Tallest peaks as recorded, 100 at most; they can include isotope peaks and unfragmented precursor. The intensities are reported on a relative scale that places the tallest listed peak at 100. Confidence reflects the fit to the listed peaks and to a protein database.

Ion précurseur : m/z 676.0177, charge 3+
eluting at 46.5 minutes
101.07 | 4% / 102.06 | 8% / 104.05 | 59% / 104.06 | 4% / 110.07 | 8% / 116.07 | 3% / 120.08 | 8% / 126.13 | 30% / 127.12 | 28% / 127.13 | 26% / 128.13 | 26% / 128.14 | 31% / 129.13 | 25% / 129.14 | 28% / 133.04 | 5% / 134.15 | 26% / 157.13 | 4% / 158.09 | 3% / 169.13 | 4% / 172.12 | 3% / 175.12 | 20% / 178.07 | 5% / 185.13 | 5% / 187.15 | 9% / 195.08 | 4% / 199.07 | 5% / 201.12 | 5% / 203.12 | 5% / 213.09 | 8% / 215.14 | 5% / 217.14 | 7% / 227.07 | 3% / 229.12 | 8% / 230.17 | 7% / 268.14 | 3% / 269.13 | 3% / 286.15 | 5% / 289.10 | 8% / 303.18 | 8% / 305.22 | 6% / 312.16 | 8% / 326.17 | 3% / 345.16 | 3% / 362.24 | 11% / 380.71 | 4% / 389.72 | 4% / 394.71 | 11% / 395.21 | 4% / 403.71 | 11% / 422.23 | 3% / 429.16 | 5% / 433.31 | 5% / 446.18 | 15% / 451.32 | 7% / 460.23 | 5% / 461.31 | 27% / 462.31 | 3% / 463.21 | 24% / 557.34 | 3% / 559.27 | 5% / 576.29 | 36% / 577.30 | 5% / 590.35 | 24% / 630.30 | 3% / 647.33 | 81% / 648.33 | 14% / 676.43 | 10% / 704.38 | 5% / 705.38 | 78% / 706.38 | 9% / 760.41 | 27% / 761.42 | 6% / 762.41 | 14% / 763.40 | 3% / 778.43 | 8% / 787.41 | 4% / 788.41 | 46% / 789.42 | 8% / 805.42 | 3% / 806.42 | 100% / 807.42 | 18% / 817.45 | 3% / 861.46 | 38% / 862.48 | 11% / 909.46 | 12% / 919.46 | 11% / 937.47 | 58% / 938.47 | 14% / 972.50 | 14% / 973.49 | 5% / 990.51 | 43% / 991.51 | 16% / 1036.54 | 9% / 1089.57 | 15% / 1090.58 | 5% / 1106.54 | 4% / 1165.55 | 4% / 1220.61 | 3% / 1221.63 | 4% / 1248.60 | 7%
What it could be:
* [TMTpro]-GVEDTMVETIALC[Carbamidomethyl]QR, probability 99%
Mods: a TMTpro tag on the N-terminus and carbamidomethylation on C13
Formula: C78[13C]7H145N21[15N]2O29S2
Calculated mass: 2025.0196 Da
Share of listed intensity explained: 83%
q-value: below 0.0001
Protein match: Vacuolar protein sorting-associated protein 8 homolog (Vps8, Q0P5W1)
Position in protein: 1113-1127
Observed mass: 2025.031 Da
Annotation: 101.07 [imm(Q)], 102.06 [imm(E)], 104.05 [imm(M)], 126.13 [reporter], 127.12 [reporter], 127.13 [reporter], 128.13 [reporter], 128.14 [reporter], 129.13 [reporter], 129.14 [reporter], 133.04 [imm(C(cam))], 134.15 [reporter], 157.13 [internal IA-CO], 158.09 [y1-NH3], 175.12 [y1], 185.13 [internal IA], 187.15 [internal TI-CO], 201.12 [internal VE-CO], 215.14 [internal TI], 229.12 [internal VE], 286.15 [y2-NH3], 289.10 [internal C[Carbamidomethyl]Q], 303.18 [y2], 305.22 [whole tag], 345.16 [internal ALC[Carbamidomethyl]], 362.24 [b1], 380.71 [y6²⁺], 422.23 [y7-H2O²⁺], 433.31 [a2], 446.18 [y3-NH3], 461.31 [b2], 462.31 [b2 M+1], 463.21 [y3], 559.27 [y4-NH3], 576.29 [y4], 577.30 [y4 M+1], 590.35 [b3], 630.30 [y5-NH3], 647.33 [y5], 705.38 [b4], 706.38 [b4 M+1], 760.41 [y6], 761.42 [y6 M+1], 778.43 [a5], 788.41 [b5-H2O], 789.42 [b5-H2O M+1], 806.42 [b5], 807.42 [b5 M+1], 861.46 [y7], 919.46 [b6-H2O], 937.47 [b6], 938.47 [b6 M+1], 972.50 [y8-H2O], 990.51 [y8], 991.51 [y8 M+1], 1036.54 [b7], 1089.57 [y9], 1090.58 [y9 M+1], 1220.61 [y10]

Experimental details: The sample originates from Mus musculus. The sample: material: medial prefrontal cortex. Proteins were proteolysed with trypsin. Analysis was carried out on Orbitrap Fusion Lumos.